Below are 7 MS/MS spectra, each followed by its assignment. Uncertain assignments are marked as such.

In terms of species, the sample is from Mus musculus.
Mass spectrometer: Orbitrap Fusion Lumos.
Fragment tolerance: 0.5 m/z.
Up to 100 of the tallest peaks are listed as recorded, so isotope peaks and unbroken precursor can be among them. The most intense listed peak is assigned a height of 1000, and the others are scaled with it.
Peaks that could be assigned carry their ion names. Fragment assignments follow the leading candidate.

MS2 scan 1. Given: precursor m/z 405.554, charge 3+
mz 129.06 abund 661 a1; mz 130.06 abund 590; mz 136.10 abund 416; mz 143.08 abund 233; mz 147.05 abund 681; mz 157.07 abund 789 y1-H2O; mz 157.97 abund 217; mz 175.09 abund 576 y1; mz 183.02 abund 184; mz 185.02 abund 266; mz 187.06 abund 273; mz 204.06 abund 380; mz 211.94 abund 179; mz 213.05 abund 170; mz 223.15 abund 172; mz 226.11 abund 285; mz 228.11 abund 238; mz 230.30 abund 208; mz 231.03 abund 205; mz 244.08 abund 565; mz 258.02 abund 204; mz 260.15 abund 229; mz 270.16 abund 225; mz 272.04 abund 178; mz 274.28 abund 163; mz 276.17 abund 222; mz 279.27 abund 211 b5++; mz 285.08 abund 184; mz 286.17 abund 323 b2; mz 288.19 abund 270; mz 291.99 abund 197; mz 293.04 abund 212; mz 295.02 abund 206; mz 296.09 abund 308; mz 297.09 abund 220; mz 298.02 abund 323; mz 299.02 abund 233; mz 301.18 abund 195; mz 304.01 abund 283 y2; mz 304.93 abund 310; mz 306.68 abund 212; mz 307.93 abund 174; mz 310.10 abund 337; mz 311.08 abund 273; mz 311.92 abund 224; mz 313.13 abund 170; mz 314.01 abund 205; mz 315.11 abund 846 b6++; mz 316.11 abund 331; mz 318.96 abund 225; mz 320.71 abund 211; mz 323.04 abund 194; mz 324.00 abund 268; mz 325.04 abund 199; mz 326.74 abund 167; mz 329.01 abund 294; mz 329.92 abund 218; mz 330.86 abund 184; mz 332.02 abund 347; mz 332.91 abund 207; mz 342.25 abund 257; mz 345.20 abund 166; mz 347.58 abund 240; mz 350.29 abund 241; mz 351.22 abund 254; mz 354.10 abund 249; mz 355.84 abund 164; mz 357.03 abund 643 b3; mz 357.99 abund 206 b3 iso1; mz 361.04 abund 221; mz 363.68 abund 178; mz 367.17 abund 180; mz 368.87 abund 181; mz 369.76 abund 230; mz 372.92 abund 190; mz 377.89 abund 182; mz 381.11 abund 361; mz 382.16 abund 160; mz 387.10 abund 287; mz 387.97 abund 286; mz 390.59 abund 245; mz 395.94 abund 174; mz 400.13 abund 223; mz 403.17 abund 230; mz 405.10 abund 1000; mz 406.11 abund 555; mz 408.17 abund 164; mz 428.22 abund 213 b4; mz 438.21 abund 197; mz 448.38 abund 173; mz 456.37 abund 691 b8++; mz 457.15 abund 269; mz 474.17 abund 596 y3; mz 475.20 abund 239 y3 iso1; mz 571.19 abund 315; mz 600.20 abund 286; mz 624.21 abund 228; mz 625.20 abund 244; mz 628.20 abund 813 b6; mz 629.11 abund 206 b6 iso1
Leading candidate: REAAEALK[Acetyl]ER
Probability: 95%
Other candidates: nothing close
PTMs: acetylation on K8
Theoretical neutral mass: 1213.6415 Da

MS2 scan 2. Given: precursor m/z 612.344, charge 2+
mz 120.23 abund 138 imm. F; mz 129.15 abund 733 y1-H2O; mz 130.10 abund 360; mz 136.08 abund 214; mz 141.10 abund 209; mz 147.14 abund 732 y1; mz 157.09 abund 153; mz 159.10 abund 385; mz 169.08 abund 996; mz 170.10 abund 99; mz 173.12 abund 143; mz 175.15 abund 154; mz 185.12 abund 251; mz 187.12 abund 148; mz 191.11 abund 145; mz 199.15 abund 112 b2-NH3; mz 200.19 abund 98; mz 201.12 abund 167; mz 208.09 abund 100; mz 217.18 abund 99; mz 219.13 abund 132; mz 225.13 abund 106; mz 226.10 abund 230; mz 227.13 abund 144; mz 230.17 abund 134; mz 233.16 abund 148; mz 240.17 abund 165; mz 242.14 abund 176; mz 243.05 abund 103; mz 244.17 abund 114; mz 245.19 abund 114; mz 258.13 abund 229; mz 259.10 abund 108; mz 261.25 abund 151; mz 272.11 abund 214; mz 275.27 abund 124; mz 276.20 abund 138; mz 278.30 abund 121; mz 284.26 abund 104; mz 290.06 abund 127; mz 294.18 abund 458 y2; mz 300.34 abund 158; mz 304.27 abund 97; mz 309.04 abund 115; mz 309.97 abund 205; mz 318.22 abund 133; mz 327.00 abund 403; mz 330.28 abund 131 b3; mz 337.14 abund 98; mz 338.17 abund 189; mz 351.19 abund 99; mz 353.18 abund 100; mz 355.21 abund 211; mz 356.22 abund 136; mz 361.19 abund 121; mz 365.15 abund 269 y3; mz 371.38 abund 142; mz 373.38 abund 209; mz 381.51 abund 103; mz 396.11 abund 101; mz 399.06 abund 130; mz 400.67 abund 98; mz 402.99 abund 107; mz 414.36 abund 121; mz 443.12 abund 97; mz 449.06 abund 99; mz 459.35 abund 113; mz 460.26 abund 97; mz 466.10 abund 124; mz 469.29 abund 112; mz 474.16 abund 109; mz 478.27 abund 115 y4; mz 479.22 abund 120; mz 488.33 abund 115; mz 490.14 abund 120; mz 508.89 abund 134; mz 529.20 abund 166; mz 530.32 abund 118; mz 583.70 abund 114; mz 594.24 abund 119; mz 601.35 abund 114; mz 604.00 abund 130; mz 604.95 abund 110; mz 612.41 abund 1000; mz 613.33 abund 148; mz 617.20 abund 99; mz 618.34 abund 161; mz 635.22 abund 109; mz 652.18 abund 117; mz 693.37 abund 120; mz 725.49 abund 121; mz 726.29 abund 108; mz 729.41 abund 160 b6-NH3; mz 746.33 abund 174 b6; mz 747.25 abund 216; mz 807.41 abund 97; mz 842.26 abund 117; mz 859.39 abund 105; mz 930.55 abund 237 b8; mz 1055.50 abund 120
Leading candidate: SKNVFK[Acetyl]LAM[Oxidation]K
Probability: 60%
Other candidates: [Acetyl]-SKNVFKLAM[Oxidation]K - 20%; SK[Acetyl]NVFKLAM[Oxidation]K - 10%
Localization is not certain.

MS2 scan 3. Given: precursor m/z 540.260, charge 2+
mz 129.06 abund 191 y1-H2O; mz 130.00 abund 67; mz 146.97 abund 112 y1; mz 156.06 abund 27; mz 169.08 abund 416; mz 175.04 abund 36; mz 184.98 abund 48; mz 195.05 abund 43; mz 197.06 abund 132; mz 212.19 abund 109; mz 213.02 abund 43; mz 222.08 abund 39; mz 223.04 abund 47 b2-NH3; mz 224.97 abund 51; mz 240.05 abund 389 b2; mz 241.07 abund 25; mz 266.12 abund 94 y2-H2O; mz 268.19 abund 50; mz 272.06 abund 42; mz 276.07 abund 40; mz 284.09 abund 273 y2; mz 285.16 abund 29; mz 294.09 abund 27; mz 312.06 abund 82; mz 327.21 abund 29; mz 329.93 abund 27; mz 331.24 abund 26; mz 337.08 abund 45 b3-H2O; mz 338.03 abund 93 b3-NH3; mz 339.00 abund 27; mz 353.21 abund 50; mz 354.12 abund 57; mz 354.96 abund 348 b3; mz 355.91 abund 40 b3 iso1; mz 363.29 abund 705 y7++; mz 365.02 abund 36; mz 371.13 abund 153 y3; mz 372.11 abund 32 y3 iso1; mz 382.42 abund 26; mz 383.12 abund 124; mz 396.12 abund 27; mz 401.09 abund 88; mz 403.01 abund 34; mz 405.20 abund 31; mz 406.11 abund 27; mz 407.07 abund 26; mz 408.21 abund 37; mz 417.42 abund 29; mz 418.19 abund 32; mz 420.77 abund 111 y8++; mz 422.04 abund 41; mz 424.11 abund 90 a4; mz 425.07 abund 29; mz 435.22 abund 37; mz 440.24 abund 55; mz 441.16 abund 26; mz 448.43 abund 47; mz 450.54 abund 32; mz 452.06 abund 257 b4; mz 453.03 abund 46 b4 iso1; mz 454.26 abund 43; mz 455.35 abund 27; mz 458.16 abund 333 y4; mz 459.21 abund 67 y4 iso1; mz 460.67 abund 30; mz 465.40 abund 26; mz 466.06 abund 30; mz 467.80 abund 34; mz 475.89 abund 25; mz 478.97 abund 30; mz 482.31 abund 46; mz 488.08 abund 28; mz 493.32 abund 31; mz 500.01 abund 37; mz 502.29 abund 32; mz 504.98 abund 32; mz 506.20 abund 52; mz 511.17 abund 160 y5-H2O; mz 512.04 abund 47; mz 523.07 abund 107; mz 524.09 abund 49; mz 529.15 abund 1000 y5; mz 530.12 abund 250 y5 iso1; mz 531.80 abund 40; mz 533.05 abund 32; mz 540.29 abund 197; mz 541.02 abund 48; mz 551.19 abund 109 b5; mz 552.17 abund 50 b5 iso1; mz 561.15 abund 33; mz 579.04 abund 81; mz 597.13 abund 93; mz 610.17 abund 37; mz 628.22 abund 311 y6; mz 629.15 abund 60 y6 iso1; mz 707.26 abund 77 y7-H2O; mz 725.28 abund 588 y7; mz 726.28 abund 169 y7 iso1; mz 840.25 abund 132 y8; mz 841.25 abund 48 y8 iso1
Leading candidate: [Gln->pyro-Glu]-QQDPVASSHK
Probability: 99%
Other candidates: nothing close
PTMs: cyclisation to pyroglutamate on the N-terminus
Theoretical neutral mass: 1078.5043 Da
Protein's organism: Mus musculus

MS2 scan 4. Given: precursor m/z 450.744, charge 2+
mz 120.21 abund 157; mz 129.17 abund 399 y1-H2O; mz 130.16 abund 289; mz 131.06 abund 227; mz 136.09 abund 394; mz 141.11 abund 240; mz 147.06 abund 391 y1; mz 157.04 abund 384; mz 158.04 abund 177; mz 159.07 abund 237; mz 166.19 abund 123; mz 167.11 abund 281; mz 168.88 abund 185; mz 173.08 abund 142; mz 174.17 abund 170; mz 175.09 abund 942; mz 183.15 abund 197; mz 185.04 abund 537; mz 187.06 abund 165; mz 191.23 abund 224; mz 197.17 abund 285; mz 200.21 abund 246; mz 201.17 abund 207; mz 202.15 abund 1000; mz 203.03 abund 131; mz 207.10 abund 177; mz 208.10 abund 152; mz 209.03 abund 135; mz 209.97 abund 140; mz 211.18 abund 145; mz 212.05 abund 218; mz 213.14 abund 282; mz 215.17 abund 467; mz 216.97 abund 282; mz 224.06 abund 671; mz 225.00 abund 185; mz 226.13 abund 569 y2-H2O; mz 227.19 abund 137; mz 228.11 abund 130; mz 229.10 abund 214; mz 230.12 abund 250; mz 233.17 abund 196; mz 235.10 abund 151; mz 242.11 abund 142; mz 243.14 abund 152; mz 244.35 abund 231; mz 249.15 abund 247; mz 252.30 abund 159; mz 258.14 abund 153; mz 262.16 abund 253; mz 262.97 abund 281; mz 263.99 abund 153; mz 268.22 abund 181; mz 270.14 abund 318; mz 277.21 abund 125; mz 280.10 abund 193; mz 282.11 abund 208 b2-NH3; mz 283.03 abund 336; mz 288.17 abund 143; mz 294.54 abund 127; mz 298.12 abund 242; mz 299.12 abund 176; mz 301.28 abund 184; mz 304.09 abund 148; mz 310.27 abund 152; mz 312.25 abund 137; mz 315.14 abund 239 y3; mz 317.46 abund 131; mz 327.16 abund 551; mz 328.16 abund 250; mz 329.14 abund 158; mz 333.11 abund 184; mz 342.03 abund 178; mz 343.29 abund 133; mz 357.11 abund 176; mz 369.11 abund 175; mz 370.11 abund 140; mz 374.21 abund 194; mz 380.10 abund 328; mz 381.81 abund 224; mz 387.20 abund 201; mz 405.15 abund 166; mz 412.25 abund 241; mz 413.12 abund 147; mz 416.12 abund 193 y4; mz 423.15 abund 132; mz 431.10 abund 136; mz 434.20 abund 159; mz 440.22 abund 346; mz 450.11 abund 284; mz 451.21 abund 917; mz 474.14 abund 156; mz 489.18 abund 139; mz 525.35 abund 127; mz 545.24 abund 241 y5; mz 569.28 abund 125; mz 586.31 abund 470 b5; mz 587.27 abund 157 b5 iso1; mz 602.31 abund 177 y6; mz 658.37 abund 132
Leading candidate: [Acetyl]-QKGETAPK
Probability: 85%
Other candidates: QK[Acetyl]GETAPK - 5%
Localization is not certain.
PTMs: acetylation on the N-terminus
Theoretical neutral mass: 899.4712 Da

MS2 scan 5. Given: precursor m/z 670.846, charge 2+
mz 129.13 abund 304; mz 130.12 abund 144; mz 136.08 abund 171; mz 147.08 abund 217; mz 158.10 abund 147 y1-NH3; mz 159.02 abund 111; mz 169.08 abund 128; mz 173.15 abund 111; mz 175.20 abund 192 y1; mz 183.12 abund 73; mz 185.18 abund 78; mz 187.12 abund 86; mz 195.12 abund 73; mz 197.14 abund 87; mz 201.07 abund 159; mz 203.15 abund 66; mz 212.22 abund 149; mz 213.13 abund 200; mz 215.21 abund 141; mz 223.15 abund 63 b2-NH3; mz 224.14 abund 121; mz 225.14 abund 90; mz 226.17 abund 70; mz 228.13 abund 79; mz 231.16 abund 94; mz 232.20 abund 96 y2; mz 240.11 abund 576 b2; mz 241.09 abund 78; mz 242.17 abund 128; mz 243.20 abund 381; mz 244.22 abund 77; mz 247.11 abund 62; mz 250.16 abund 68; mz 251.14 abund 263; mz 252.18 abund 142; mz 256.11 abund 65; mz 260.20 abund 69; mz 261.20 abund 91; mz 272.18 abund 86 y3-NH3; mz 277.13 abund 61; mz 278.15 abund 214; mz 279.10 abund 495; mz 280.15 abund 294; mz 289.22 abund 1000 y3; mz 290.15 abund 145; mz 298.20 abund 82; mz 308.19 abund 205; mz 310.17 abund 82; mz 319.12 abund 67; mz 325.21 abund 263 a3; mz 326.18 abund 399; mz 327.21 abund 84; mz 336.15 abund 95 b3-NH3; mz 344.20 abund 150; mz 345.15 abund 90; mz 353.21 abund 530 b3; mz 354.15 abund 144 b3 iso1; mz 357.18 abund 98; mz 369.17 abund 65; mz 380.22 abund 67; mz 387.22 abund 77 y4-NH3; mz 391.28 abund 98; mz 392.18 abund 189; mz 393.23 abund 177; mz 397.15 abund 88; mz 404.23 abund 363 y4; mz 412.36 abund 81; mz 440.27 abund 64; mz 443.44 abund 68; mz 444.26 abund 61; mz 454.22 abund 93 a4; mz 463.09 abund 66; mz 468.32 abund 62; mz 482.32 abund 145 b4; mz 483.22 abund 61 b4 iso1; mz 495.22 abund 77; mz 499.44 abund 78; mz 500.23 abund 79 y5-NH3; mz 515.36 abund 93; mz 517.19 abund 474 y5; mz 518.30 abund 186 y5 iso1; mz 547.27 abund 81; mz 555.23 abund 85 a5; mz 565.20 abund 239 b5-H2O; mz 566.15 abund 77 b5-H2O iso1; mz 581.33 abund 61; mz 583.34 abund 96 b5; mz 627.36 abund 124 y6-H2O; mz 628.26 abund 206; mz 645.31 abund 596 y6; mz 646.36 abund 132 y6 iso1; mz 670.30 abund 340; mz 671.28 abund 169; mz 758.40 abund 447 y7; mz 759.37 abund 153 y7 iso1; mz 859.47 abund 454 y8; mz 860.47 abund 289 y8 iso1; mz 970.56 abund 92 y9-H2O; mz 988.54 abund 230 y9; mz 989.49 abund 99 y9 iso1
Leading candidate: [Ammonia-loss]-QQLETLQLDGGR
Probability: 99%
Other candidates: nothing close
PTMs: ammonia loss on the N-terminus
Theoretical neutral mass: 1339.6732 Da
Protein's organism: Mus musculus

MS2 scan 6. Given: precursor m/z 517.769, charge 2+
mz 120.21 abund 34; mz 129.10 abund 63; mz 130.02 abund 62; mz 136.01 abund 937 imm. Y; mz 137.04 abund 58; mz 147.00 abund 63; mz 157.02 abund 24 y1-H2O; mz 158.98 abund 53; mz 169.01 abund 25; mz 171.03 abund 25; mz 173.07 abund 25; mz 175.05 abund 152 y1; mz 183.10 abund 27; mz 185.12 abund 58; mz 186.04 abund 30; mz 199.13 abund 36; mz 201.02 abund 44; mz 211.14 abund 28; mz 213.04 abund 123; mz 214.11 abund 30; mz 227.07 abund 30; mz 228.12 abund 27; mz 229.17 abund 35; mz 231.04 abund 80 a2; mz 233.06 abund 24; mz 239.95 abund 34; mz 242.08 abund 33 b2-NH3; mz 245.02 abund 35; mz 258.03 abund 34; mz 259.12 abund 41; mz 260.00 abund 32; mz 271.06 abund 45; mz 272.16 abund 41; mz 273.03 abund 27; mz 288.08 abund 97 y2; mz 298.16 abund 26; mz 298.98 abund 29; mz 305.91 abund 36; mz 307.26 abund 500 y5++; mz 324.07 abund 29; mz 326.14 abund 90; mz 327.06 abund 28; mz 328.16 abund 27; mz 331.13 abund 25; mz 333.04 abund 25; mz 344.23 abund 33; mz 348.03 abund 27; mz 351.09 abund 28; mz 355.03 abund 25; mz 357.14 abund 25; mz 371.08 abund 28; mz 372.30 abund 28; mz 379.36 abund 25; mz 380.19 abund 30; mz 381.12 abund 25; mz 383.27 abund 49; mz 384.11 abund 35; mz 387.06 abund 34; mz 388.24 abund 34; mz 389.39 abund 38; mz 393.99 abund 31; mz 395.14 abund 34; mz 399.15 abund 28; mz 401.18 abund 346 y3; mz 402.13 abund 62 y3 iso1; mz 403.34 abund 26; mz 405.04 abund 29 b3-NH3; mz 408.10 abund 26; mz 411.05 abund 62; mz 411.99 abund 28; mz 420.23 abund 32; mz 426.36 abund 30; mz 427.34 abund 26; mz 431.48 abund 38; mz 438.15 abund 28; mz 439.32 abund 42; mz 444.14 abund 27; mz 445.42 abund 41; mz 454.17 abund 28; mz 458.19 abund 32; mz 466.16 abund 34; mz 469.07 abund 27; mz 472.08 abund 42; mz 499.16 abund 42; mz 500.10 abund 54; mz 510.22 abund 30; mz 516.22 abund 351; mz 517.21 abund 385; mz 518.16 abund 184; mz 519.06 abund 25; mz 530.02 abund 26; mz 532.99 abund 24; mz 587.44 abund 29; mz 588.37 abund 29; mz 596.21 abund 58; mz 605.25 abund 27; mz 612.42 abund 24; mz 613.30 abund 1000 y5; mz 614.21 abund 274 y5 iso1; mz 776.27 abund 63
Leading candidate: [Ammonia-loss]-QFYPDLIR
Probability: 98%
Other candidates: nothing close
PTMs: ammonia loss on the N-terminus
Theoretical neutral mass: 1033.5233 Da

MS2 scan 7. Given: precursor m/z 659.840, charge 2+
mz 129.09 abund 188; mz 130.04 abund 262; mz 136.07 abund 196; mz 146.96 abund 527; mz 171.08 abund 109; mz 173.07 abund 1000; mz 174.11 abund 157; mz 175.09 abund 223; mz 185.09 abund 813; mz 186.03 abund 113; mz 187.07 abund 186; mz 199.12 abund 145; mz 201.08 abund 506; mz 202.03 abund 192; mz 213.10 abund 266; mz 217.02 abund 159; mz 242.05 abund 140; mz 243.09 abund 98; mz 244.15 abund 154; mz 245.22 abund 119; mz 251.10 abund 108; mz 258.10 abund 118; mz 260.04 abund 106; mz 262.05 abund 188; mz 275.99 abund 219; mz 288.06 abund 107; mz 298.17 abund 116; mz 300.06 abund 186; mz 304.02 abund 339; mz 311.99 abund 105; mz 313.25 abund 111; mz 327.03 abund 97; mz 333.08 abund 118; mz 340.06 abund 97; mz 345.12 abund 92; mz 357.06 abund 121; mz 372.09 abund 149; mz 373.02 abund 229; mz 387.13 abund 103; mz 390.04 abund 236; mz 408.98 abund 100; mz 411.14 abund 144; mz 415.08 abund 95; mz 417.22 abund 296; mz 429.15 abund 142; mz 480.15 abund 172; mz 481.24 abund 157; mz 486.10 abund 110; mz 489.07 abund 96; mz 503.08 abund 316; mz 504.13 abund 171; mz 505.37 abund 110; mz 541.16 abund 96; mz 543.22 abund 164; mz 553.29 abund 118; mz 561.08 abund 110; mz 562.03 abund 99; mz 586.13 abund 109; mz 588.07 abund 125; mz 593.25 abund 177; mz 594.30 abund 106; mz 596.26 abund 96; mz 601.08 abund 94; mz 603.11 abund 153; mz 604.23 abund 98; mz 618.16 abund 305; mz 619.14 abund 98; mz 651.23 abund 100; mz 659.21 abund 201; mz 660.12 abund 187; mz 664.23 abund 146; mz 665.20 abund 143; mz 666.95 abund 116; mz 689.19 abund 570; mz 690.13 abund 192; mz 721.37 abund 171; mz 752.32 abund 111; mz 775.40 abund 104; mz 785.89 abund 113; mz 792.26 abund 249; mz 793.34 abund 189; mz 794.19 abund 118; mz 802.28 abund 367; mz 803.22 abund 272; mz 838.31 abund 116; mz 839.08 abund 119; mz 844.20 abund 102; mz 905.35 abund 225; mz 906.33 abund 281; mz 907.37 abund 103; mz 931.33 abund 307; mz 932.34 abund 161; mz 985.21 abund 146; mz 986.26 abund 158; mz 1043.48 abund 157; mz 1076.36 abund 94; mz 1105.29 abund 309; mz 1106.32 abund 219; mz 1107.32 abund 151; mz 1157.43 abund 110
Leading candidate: no reliable match